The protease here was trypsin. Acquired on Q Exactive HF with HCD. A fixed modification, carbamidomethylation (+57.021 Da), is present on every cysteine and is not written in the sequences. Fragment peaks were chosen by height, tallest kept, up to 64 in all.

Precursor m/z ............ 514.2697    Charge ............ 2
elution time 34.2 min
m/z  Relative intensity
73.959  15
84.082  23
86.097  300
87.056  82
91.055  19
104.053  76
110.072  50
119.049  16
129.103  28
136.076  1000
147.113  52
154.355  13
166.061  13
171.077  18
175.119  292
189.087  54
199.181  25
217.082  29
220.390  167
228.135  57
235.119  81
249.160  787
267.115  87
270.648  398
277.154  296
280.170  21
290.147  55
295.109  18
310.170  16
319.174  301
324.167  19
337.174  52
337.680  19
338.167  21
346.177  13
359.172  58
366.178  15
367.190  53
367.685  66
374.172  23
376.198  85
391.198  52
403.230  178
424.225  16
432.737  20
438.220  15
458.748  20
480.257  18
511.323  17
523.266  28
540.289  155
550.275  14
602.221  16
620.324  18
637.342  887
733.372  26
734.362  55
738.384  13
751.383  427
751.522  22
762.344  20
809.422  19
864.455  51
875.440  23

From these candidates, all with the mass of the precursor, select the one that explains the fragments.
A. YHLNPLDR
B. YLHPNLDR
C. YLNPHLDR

C (YLNPHLDR).

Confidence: high
Matched peaks: 175.119: y1, 290.147: y2, 403.230: y3, 540.289: y4, 270.648: y4++, 637.342: y5, 319.174: y5++, 751.383: y6, 376.198: y6++, 432.737: y7++, 277.154: b2, 391.198: b3, 523.266: y4-NH3, 310.170: y5-H2O++, 733.372: y6-H2O, 734.362: y6-NH3, 367.190: y6-H2O++, 367.685: y6-NH3++, 424.225: y7-NH3++, 374.172: b3-NH3, 249.160: a2, 228.135: internal-LN, 235.119: internal-PH, 366.178: internal-HLD, 86.097: L/I immonium, 87.056: N immonium, 110.072: H immonium, 136.076: Y immonium